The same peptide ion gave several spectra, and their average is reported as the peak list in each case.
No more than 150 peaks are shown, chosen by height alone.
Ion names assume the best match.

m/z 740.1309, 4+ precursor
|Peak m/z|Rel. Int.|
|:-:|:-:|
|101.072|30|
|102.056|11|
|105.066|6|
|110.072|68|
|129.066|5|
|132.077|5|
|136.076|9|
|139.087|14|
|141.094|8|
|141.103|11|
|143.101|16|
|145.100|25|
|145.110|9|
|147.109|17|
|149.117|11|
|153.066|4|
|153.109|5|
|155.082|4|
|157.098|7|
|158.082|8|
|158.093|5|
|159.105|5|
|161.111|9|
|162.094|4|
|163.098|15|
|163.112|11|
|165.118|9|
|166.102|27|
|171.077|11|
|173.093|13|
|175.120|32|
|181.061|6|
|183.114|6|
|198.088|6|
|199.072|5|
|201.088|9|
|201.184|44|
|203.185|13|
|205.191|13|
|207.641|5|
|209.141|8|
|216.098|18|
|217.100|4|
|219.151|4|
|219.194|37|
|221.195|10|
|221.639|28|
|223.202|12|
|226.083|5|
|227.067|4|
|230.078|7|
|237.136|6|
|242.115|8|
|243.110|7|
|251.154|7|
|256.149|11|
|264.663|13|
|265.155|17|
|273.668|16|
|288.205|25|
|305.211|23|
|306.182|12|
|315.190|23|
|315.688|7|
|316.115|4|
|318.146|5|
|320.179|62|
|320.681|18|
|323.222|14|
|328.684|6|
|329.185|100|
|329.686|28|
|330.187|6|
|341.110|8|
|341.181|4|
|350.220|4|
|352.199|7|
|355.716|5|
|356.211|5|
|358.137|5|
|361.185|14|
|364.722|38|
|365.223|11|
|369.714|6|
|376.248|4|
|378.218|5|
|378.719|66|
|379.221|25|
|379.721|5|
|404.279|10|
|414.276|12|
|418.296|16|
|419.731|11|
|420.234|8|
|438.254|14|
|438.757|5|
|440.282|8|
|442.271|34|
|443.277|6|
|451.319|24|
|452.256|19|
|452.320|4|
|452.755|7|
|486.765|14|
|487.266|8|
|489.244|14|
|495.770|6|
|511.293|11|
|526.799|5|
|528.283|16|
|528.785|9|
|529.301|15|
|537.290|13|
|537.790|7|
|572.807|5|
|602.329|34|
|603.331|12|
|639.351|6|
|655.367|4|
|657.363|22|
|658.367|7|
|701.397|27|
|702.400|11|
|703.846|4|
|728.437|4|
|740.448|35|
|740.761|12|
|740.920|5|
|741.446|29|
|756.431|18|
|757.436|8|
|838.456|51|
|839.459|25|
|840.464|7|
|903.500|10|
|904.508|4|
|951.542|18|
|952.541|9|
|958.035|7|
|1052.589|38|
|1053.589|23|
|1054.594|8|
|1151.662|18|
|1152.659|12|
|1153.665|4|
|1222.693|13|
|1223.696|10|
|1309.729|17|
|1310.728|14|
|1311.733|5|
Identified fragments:
101.07: imm. Q
102.06: imm. E
110.07: imm. H
145.10: int. TA-CO
155.08: int. TA-H2O
158.09: y1-NH3
173.09: int. TA
175.12: y1
198.09: int. SQ-H2O
201.09: int. AE
209.14: int. HV-CO
216.10: int. SQ
217.10: int. SQ iso1
221.64: b1++
230.08: int. DN
237.14: int. HV
243.11: int. NQ
251.15: int. IH
256.15: b2-H2O++
265.16: b2++
305.21: tag ion
316.12: int. AED
320.18: b3-H2O++
320.68: b3-H2O++ iso1
329.19: b3++
329.69: b3++ iso1
330.19: b3++ iso2
350.22: int. IHV
352.20: int. TIH
358.14: int. DNQ
361.19: y3
369.71: b4-H2O++
378.72: b4++
379.22: b4++ iso1
379.72: b4++ iso2
414.28: a1
419.73: y7++
420.23: y7++ iso1
442.27: b1
443.28: b1 iso1
452.26: b5++
452.76: b5++ iso1
486.77: b6-H2O++
487.27: b6-H2O++ iso1
489.24: y4
495.77: b6++
511.29: b2-H2O
526.80: y9++
529.30: b2
537.29: b7-H2O++
537.79: b7-H2O++ iso1
572.81: b8-H2O++
602.33: y5
603.33: y5 iso1
639.35: b3-H2O
655.37: y12++
657.36: b3
658.37: b3 iso1
701.40: y6
702.40: y6 iso1
703.85: b10++
728.44: a4
756.43: b4
757.44: b4 iso1
838.46: y7
839.46: y7 iso1
840.46: y7 iso2
903.50: b5
904.51: b5 iso1
951.54: y8
952.54: y8 iso1
1052.59: y9
1053.59: y9 iso1
1054.59: y9 iso2
1151.66: y10
1152.66: y10 iso1
1153.67: y10 iso2
1222.69: y11
1223.70: y11 iso1
1309.73: y12
1310.73: y12 iso1
1311.73: y12 iso2
Matches:
  [+304.2054]-HSQVFSTAEDNQSAVTIHVLQGER | 99%
Mods: an iTRAQ 8-plex tag on the N-terminus
Molecular formula: C119[13C]7H201N38[15N]O43
Calculated mass: 2956.4946 Da
Intensity explained: 63%
Source protein: Chaperone protein DnaK (dnaK, P0A6Y8)
Position in protein: 422-445

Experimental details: Biological source: Escherichia coli. The fragmentation method was HCD.